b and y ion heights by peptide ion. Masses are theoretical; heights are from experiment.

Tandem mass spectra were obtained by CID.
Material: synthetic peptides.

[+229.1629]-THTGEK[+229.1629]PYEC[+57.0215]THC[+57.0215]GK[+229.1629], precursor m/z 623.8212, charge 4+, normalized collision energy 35
285.166 20 b3(2+)
297.168 30 y3(2+)
331.218 40 b1
365.697 210 y4(2+)
371.554 30 b6(3+)
376.276 80 y1
378.198 30 b5(2+)
403.905 10 b7(3+)
416.221 50 y5(2+)
433.297 649 y2
458.259 50 b8(3+)
460.879 20 y9(3+)
468.277 60 b2
496.236 100 y6(2+)
501.273 200 b9(3+)
554.617 80 b10(3+)
556.827 569 b6(2+)
560.758 50 y7(2+)
569.324 30 b3
579.965 150 y10(3+)
588.299 80 b11(3+)
593.328 999 y3
605.353 190 b7(2+)
633.986 150 b12(3+)
642.289 60 y8(2+)
675.669 130 y13(3+)
686.885 170 b8(2+)
690.816 150 y9(2+)
706.336 30 b14(3+)
721.356 110 y14(3+)
730.387 140 y4
751.406 420 b9(2+)
755.389 210 b5
831.434 190 y5
869.444 40 y10(2+)
881.945 250 b11(2+)
950.475 90 b12(2+)
962.477 20 y12(2+)
991.465 20 y6
1013.000 10 y13(2+)
1112.646 10 b6
1120.508 10 y7

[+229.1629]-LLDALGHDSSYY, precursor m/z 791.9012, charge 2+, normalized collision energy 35
343.254 50 b1
345.145 50 y2
456.338 50 b2
475.287 250 b7(2+)
519.209 17 y4
532.801 999 b8(2+)
571.365 616 b3
576.317 982 b9(2+)
619.833 682 b10(2+)
634.235 17 y5
642.402 216 b4
701.364 266 b11(2+)
755.486 416 b5
771.294 83 y6
812.508 400 b6
828.316 183 y7
941.400 50 y8
949.567 216 b7
1012.437 216 y9
1064.594 117 b8
1127.464 33 y10
1151.626 33 b9
1238.658 17 b10
1240.548 33 y11

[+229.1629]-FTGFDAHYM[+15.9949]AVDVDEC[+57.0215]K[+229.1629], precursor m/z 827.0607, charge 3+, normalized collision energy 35
376.276 150 y1
377.239 60 b1
497.739 10 y6(2+)
503.253 200 b7(2+)
536.306 120 y2
582.792 20 y8(2+)
584.785 220 b8(2+)
656.310 20 y9(2+)
658.303 390 b9(2+)
665.349 220 y3
682.376 30 b4
693.821 390 b10(2+)
737.841 100 y10(2+)
743.355 360 b11(2+)
780.376 390 y4
797.403 719 b5
800.869 539 b12(2+)
806.371 999 y11(2+)
841.889 410 y12(2+)
850.403 120 b13(2+)
868.440 170 b6
879.444 270 y5
899.403 30 y13(2+)
907.917 230 b14(2+)
972.937 100 y14(2+)
994.471 460 y6
1001.448 30 y15(2+)
1005.499 160 b7
1051.972 20 y16(2+)
1052.453 100 b16(2+)
1093.540 180 y7
1164.577 170 y8
1168.562 40 b8
1311.612 90 y9
1474.676 70 y10

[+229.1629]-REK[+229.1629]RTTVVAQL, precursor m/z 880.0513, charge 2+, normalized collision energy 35
386.271 140 b1
515.314 250 b2
565.364 20 b5(2+)
615.888 20 b6(2+)
622.898 50 y9(2+)
630.382 20 y6
665.422 90 b7(2+)
687.419 20 y10(2+)
714.956 100 b8(2+)
731.430 20 y7
750.475 290 b9(2+)
814.504 999 b10(2+)
872.572 539 b3
887.531 20 y8
1028.673 30 b4
1244.789 390 y9
1373.831 80 y10

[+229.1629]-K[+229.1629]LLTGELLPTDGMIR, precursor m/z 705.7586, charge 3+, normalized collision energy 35
288.203 20 y2
294.218 50 b1(2+)
350.760 70 b2(2+)
395.200 50 y7(2+)
407.302 160 b3(2+)
419.243 10 y3
451.742 20 y8(2+)
457.826 80 b4(2+)
476.265 430 y4
486.336 50 b5(2+)
508.284 30 y9(2+)
550.858 999 b6(2+)
572.805 40 y10(2+)
587.428 90 b1
591.292 40 y5
601.316 100 y11(2+)
607.400 759 b7(2+)
651.840 50 y12(2+)
663.942 440 b8(2+)
692.340 80 y6
712.468 40 b9(2+)
762.992 30 b10(2+)
789.392 739 y7
813.596 70 b3
820.505 310 b11(2+)
849.016 130 b12(2+)
902.476 170 y8
914.644 140 b4
971.665 120 b5
1015.560 70 y9
1100.708 60 b6
1144.603 20 y10
1201.625 60 y11
1213.792 50 b7
1302.672 60 y12
1326.876 80 b8
1415.756 10 y13

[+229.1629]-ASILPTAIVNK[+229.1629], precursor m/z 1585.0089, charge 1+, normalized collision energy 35
490.319 90 y2
501.323 170 b3
589.387 160 y3
614.407 460 b4
702.471 100 y4
711.460 20 b5
773.508 100 y5
812.508 120 b6
874.556 20 y6
883.545 320 b7
971.609 999 y7
996.629 490 b8
1084.693 330 y8
1095.698 390 b9
1197.777 80 y9
1209.740 300 b10
1284.809 350 y10

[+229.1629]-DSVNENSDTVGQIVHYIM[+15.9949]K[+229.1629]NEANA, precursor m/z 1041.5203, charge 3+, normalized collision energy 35
345.197 250 b1
531.298 187 b3
645.341 312 b4
718.364 375 y10(2+)
767.898 125 y11(2+)
774.383 312 b5
824.440 125 y12(2+)
875.478 500 y6
888.426 437 b6
912.950 937 b15(2+)
916.980 312 y14(2+)
966.514 250 y15(2+)
975.458 250 b7
994.482 937 b16(2+)
1017.038 624 y16(2+)
1022.514 999 y7
1051.024 312 b17(2+)
1074.552 125 y17(2+)
1090.485 687 b8
1118.068 125 y18(2+)
1124.541 250 b18(2+)
1135.598 500 y8
1175.089 187 y19(2+)
1191.533 312 b9
1239.610 62 y20(2+)
1290.601 312 b10
1296.632 250 y21(2+)
1298.661 437 y9
1303.170 125 b19(2+)
1347.623 125 b11
1360.192 62 b20(2+)
1389.682 250 y23(2+)
1435.720 375 y10
1475.681 375 b12
1534.789 187 y11
1588.765 187 b13
1687.834 375 b14

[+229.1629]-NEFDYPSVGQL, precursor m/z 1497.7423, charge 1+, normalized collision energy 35
473.256 50 b2
600.335 30 y6
620.324 70 b3
735.351 999 b4
763.398 60 y7
898.414 679 b5
995.467 50 b6
1082.499 160 b7
1181.568 360 b8
1238.589 120 b9
1366.648 340 b10

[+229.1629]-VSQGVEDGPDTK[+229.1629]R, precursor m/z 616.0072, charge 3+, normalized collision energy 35
317.216 140 y3(2+)
329.239 20 b1
416.271 10 b2
451.766 999 y6(2+)
509.280 80 y7(2+)
544.329 10 b3
573.801 10 y8(2+)
601.351 30 b4
700.419 20 b5
748.451 10 y4
759.391 30 y12(2+)
829.462 40 b6
836.451 30 b12(2+)
845.504 120 y5
902.526 10 y6
944.489 370 b7
1213.590 20 b10

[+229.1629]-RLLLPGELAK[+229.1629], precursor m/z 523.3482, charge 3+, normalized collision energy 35
193.639 30 b1(2+)
250.181 40 b2(2+)
280.702 20 y3(2+)
306.723 100 b3(2+)
363.265 250 b4(2+)
376.276 500 y1
386.271 20 b1
411.792 130 b5(2+)
422.260 270 y6(2+)
440.303 180 b6(2+)
447.313 999 y2
478.803 40 y7(2+)
499.355 10 b2
504.824 869 b7(2+)
560.397 539 y3
561.366 869 b8(2+)
596.884 210 b9(2+)
612.439 80 b3
689.440 120 y4
725.523 380 b4
746.461 210 y5
843.514 220 y6
879.598 40 b6
956.598 20 y7
1008.640 110 b7
1192.761 10 b9

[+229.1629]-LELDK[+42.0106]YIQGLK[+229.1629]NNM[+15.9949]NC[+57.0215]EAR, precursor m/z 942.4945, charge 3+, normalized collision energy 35
343.254 180 b1
375.199 40 y3
435.760 30 b5(2+)
455.679 20 y7(2+)
472.297 230 b2
517.292 20 b6(2+)
535.229 20 y4
585.381 180 b3
649.272 120 y5
666.374 140 b9(2+)
691.329 70 y9(2+)
700.408 809 b4
722.916 20 b10(2+)
747.871 30 y10(2+)
776.382 220 y11(2+)
796.308 40 y6
840.411 160 y12(2+)
870.513 290 b5
896.953 170 y13(2+)
901.545 519 b11(2+)
910.351 999 y7
958.567 160 b12(2+)
978.485 80 y14(2+)
1015.588 200 b13(2+)
1024.393 170 y8
1033.577 270 b6
1063.538 739 y15(2+)
1089.106 170 b14(2+)
1121.051 110 y16(2+)
1146.127 180 b15(2+)
1146.661 330 b7
1177.593 240 y17(2+)
1226.142 100 b16(2+)
1242.115 90 y18(2+)
1274.719 170 b8
1290.664 270 b17(2+)
1326.182 270 b18(2+)
1331.741 20 b9
1381.651 30 y9
1444.825 30 b10
1494.735 10 y10
1551.757 50 y11